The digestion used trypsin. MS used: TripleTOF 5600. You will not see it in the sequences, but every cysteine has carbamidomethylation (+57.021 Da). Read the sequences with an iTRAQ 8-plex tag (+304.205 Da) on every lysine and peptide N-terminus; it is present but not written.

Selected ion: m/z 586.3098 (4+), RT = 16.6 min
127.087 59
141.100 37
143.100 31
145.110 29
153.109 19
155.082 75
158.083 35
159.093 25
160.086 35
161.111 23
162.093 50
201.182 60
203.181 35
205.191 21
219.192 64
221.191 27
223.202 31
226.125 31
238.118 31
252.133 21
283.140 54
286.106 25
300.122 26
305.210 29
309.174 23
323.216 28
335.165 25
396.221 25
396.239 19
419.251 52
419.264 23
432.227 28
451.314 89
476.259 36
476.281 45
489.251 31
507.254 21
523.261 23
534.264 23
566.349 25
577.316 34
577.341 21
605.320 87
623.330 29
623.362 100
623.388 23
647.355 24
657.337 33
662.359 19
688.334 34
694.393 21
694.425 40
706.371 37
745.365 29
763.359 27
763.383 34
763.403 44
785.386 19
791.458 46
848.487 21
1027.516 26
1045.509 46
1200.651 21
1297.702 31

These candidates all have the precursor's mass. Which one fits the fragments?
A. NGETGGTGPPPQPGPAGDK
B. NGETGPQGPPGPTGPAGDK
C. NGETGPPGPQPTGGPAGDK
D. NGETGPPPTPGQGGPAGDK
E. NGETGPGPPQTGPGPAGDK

NGETGPQGPPGPTGPAGDK, listed as B.

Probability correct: 0.99
Assigned peaks: {"int GPP": 252.133, "int GPQ": 283.140, "whole tag": 305.210, "y5^2+": 396.239, "b1": 419.251, "y1": 451.314, "b2": 476.281, "int PPGPTG": 507.254, "int PQGPPG": 534.264, "y2": 566.349, "a3": 577.316, "b3": 605.320, "y3": 623.362, "y4": 694.393, "b4": 706.371, "b5-H2O": 745.365, "b5": 763.383, "y5": 791.458, "y6": 848.487, "b8-H2O": 1027.516, "b8": 1045.509, "y10": 1200.651, "y11": 1297.702}